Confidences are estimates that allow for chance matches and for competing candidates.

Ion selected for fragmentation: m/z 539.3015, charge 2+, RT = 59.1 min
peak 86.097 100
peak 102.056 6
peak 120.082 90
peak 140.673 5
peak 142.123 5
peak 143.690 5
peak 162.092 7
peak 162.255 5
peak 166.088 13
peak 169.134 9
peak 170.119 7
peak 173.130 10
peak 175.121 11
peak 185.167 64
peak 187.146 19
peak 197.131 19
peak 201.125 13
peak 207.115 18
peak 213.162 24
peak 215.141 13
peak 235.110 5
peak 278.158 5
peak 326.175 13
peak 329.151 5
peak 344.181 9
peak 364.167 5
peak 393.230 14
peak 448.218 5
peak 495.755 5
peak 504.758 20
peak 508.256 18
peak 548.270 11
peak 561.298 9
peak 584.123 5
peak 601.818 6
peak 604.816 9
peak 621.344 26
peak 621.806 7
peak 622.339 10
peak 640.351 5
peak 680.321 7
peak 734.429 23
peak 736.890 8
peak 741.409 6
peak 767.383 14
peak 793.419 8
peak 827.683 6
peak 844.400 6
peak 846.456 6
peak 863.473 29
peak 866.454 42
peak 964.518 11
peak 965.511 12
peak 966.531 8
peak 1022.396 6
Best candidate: LTELIDAFR [near certain]
Mods: none
Molecular formula: C49H80N12O15
Calculated monoisotopic mass: 1076.5866 Da
Intensity explained: 49%
Backbone bonds with an ion: 7 of 8
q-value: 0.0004
Observed mass: 1076.588 Da
Identified fragments: 175.121 y1; 393.230 y3; 508.256 y4; 621.344 y5; 734.429 y6; 863.473 y7; 964.518 y8; 215.141 b2; 344.181 b3; 846.456 y7-NH3; 197.131 b2-H2O; 326.175 b3-H2O; 187.146 a2; 86.097 imm. L/I; 102.056 imm. E; 120.082 imm. F

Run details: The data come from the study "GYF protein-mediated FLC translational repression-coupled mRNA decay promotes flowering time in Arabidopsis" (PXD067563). Organism of origin: Arabidopsis thaliana. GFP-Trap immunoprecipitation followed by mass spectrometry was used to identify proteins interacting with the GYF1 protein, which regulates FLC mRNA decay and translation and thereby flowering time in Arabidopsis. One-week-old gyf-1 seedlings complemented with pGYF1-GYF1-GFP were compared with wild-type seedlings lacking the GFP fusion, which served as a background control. Experimental condition: material: seedlings; time: 1 week old; genotype: wild type; treatment: GFP-Trap pull-down; extract: GFP-Trap immunoprecipitate, on-bead digest. Cleavage enzyme: trypsin. Recorded with HCD fragmentation (instrument: Orbitrap Eclipse).